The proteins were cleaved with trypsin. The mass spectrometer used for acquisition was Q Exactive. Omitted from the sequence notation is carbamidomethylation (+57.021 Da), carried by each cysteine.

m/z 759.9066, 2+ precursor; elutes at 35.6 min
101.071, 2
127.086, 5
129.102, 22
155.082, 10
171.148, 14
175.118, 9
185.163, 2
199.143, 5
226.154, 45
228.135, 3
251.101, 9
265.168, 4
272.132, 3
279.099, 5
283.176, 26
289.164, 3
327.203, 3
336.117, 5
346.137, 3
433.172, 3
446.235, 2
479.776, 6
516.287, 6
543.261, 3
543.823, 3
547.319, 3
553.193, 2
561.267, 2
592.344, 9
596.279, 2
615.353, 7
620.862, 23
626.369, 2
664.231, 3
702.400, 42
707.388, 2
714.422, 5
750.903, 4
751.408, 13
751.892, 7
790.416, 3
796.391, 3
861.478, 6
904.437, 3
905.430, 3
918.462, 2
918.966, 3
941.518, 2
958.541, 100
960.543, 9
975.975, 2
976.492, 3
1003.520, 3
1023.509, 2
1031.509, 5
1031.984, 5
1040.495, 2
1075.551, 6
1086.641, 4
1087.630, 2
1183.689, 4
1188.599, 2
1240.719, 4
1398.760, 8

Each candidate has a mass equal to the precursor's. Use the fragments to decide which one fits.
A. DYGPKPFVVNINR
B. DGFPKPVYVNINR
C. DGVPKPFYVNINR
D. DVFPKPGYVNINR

A. Matched b and y ions by option: 20 for A, 6 for B, 6 for C and 6 for D.

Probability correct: 0.99
Peak identities: 958.541 [y(8)], 226.154 [PK internal], 702.400 [y(12)^2], 283.176 [GPK internal], 620.862 [y(11)^2], 155.082 [GP internal], 175.118 [y(1)], 592.344 [y(10)^2], 251.101 [a(2)], 615.353 [y(5)], 861.478 [y(7)], 479.776 [y(8)^2], 516.287 [y(4)], 714.422 [y(6)], 127.086 [GP-CO internal], 336.117 [b(3)], 279.099 [b(2)], 1183.689 [y(10)], 1240.719 [y(11)], 750.903 [p-H2O^2], 1086.641 [y(9)], 433.172 [b(4)], 272.132 [y(2)-NH3], 543.823 [y(9)^2], 228.135 [NI internal], 289.164 [y(2)], 543.261 [b(5)-H2O], 1003.520 [b(9)], 941.518 [y(8)-NH3], 446.235 [YGPK internal], 561.267 [b(5)]
Further peaks fit a co-eluting peptide: VVQDGNEHPIIGLDNEALSTR/3 at m/z 759.72, with 199.143 [b(2)], 327.203 [b(3)], 547.319 [y(5)], 905.430 [y(8)], 1398.760 [y(13)]